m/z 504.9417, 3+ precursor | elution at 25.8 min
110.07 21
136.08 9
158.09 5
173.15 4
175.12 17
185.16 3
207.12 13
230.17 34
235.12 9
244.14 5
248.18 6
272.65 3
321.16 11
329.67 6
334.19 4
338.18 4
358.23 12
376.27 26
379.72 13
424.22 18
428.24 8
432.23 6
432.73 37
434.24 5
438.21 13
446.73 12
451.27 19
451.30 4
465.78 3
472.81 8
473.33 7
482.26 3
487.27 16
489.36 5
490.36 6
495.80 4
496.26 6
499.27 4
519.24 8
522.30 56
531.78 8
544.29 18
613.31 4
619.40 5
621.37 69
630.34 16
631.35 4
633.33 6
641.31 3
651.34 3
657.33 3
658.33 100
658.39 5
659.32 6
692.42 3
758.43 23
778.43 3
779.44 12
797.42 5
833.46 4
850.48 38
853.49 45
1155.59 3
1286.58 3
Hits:
  [TMT6plex]-QEGNPHVALYR (confident, 99%)
Modifications: a TMT 6/10/11-plex tag on the N-terminus | Monoisotopic mass: 1511.8048 Da | Bonds covered: 10 of 10 | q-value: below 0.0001 | Measured neutral mass: 1511.803 Da
Peaks accounted for:
110.07: imm(H)
136.08: imm(Y)
158.09: y1-NH3
175.12: y1
207.12: internal PH-CO
230.17: intact tag
235.12: internal PH
321.16: y2-NH3
334.19: internal PHV
338.18: y2
358.23: b1
379.72: y6^2
428.24: y7^2
434.24: y3-NH3
438.21: b6-NH3^2
446.73: b6^2
451.27: y3
487.27: b2
496.26: b7^2
499.27: precursor-NH3^3
522.30: y4
531.78: b8^2
544.29: b3
621.37: y5
630.34: a4
641.31: b4-NH3
658.33: b4
758.43: y6
1155.59: y10

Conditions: Sample source (organism): Felis catus. Sample conditions: material: kidney cortex. Protein digestion was performed with trypsin. Instrument: Orbitrap Fusion Lumos.